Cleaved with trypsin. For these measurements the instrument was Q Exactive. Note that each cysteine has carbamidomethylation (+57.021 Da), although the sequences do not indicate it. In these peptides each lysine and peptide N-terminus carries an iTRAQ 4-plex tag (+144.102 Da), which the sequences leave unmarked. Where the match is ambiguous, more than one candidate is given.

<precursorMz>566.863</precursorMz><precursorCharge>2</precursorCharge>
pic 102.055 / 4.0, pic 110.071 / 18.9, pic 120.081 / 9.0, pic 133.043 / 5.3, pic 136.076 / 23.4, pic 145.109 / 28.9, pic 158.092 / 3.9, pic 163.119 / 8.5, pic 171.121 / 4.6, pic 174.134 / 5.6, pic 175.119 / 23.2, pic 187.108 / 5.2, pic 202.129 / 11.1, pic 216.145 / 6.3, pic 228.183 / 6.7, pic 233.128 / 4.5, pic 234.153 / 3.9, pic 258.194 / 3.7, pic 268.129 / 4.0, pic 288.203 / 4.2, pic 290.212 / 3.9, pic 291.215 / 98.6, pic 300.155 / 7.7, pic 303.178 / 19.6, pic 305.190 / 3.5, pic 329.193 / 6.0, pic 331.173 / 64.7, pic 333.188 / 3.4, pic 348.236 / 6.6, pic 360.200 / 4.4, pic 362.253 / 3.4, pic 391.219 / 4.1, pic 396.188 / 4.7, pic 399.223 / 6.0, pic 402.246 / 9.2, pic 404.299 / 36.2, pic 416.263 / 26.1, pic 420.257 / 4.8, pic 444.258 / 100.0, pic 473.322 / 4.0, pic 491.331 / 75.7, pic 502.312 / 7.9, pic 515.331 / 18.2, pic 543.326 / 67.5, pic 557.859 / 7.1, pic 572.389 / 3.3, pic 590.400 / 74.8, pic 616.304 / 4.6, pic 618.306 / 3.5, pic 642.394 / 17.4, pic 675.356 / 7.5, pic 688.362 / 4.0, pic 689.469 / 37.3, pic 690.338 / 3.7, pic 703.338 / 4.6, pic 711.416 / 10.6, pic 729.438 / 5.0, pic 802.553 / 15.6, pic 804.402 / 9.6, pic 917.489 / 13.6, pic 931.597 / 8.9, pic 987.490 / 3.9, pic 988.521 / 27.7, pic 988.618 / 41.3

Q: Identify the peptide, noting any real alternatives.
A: GELVVSLK (99%)

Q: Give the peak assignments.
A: 102.055: immonium E | 145.109: intact tag | 174.134: a1 | 187.108: int VS | 202.129: b1 | 291.215: y1 | 303.178: a2 | 331.173: b2 | 404.299: y2 | 416.263: a3 | 444.258: b3 | 473.322: y3-H2O | 491.331: y3 | 515.331: a4 | 543.326: b4 | 557.859: precursor-H2O^2 | 572.389: y4-H2O | 590.400: y4 | 642.394: b5 | 689.469: y5 | 711.416: b6-H2O | 802.553: y6 | 931.597: y7